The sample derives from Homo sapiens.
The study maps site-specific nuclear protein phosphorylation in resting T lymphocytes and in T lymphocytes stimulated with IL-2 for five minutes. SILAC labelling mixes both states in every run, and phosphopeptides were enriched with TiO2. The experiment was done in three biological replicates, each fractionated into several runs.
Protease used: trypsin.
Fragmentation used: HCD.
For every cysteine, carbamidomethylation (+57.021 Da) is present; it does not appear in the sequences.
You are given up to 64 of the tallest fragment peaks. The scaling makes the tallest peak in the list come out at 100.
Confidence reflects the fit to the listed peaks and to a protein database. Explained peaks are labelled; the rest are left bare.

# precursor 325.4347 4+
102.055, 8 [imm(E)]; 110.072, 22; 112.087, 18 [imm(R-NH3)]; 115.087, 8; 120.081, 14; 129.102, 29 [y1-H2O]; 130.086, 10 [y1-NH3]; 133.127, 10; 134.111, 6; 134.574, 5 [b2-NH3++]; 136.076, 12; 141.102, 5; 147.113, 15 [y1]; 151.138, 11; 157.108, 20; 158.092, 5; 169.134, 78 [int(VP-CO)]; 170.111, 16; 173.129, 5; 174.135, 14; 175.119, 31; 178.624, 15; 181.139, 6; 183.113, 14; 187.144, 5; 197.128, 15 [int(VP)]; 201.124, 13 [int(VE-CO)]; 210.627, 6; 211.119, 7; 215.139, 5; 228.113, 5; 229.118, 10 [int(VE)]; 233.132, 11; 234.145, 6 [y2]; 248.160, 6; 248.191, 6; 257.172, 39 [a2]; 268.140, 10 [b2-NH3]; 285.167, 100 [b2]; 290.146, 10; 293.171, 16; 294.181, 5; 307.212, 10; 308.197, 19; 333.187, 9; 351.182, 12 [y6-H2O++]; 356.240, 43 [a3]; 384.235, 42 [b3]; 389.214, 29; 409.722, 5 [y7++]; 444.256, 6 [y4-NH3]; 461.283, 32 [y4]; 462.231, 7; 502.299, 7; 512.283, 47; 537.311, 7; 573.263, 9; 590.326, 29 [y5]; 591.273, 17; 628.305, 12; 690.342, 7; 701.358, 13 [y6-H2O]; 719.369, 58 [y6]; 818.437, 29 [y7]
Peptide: RQVPVEEARSK (prob. 0.99)
Molecular formula: C54H95N19O18
Calculated mass: 1297.7102 Da
Error: -0.4 ppm
Protein: Ras-related protein Ral-B (RALB, P11234)
Neutral mass: 1297.710 Da
Order not fixed by the main ion series: R1-Q2, A8-R9